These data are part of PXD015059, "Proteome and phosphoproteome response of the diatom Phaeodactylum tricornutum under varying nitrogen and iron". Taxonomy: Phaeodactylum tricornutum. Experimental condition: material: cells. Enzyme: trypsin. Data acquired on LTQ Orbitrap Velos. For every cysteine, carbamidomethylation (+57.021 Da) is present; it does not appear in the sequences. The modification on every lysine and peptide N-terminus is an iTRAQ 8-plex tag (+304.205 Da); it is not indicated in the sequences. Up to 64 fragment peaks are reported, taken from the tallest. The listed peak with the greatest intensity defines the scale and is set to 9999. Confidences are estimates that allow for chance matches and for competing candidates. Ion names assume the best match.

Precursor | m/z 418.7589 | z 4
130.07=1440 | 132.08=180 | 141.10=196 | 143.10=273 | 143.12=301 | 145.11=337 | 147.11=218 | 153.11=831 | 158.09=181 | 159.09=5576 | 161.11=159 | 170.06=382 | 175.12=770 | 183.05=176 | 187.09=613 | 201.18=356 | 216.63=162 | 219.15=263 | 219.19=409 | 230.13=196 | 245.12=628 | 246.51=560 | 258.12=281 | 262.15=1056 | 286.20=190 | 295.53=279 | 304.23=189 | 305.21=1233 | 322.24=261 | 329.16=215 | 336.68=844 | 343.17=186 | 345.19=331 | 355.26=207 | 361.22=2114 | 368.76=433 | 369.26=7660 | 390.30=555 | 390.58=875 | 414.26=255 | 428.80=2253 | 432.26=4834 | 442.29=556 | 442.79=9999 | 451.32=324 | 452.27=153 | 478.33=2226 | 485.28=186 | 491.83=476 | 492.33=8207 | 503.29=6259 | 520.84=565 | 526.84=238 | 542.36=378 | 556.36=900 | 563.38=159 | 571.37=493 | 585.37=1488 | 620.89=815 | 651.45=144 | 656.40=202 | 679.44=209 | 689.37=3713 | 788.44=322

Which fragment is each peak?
[(158.09, "y(1)-NH3"), (159.09, "immonium W"), (175.12, "y(1)"), (216.63, "y(4)²⁺"), (230.13, "internal WA-CO"), (245.12, "y(2)-NH3"), (258.12, "internal WA"), (262.15, "y(2)"), (305.21, "tag ion"), (329.16, "internal WAA"), (336.68, "y(6)-NH3²⁺"), (345.19, "y(6)²⁺"), (361.22, "y(3)"), (369.26, "b(1)²⁺"), (414.26, "parent-H2O⁴⁺"), (432.26, "y(4)"), (442.79, "b(2)²⁺"), (485.28, "y(5)-H2O"), (492.33, "b(3)²⁺"), (503.29, "y(5)"), (585.37, "b(4)²⁺"), (620.89, "b(5)²⁺"), (656.40, "b(6)²⁺"), (689.37, "y(6)"), (788.44, "y(7)")]

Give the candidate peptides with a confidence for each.
  KFVWAAVSR [0.99]